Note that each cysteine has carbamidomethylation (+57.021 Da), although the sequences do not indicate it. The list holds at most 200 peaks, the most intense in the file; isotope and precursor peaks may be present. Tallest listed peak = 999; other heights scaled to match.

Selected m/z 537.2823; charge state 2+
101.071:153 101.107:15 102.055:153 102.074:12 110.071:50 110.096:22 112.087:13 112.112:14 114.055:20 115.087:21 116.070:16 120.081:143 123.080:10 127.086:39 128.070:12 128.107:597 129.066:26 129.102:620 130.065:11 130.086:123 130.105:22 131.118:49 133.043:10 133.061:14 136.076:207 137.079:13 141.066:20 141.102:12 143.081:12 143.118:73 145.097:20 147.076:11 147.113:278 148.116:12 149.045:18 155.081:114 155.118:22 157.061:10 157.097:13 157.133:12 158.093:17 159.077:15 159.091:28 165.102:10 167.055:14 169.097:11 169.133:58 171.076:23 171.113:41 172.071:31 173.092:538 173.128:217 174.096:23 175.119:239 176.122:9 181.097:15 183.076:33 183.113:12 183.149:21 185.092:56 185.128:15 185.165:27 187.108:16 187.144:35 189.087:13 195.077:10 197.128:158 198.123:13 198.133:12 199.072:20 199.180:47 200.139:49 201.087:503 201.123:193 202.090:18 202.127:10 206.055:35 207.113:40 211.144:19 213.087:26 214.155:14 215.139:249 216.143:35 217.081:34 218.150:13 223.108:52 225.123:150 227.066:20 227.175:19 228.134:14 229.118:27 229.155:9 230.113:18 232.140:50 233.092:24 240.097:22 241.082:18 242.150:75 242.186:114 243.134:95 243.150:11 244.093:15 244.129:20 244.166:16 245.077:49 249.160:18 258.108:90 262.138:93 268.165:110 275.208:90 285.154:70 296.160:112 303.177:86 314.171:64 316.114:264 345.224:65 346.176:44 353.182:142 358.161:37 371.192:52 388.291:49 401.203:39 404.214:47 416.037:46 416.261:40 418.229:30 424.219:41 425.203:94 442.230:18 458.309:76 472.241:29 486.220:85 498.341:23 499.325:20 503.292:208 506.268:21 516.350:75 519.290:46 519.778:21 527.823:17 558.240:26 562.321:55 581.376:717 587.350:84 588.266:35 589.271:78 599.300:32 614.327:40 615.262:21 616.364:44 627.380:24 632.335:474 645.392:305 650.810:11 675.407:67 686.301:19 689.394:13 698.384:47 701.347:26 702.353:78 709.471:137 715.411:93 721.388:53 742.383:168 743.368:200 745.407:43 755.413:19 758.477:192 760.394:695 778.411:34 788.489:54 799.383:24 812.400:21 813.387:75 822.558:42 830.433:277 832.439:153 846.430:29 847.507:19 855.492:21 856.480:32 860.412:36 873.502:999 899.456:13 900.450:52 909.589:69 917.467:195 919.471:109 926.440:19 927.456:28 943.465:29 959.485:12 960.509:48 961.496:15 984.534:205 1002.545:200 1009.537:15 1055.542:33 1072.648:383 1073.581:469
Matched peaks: imm. Q at 101.071, imm. E at 102.055, imm. Q 13C at 102.074, imm. R-NH3 at 112.087, b(1) at 114.055, y(1)-NH3 at 158.093, a(2) at 173.092, a(2) 13C at 174.096, y(1) at 175.119, y(1) 13C at 176.122, b(2)-H2O at 183.076, b(2) at 201.087, b(2) 13C at 202.090, b(3)-H2O at 296.160, y(2) at 303.177, b(3) at 314.171, internal LQE-H2O at 353.182, internal LQE at 371.192, y(3) at 416.261, b(4)-H2O at 424.219, b(4)-NH3 at 425.203, b(4) at 442.230, y(8)-NH3^2 at 472.241, y(4) at 503.292, y(5)-H2O at 614.327, y(5) at 632.335, y(6)-H2O at 742.383, y(6)-NH3 at 743.368, y(6) at 760.394, y(8) at 960.509
Leading candidate: (ac)-ASLQESLQR
Probability correct: 99%
Modified residues: acetylation on the N-terminus
Molecular formula: C44H76N14O17
Monoisotopic mass: 1072.5513 Da
Mass error: -1.2 ppm
Matched intensity: 25%
Order taken from the database: none

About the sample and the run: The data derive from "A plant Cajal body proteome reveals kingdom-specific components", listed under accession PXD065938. The origin of the sample is Nicotiana benthamiana. The study isolates plant Cajal bodies from Nicotiana benthamiana leaves by fluorescence-activated nuclei and particle sorting of coilin-GFP-labelled particles and profiles them by label-free proteomics against nuclear input and negative-control samples. TurboID proximity labelling with Cajal body proteins as baits, against free TurboID, complements the isolated proteome. The deposited runs are search-engine peak list partitions, each pooling spectra from all samples of one experiment. Recorded for this sample: material: leaf nuclear fractions and isolated Cajal bodies; extract: fluorescence-activated sorted nuclei and particles, crosslink reversed; method: label-free, Orbitrap Exploris 480, top20 HCD; pooled peak list. Peptides were generated by digestion with trypsin. The software merged each recognised isotope cluster into one peak at charge 1.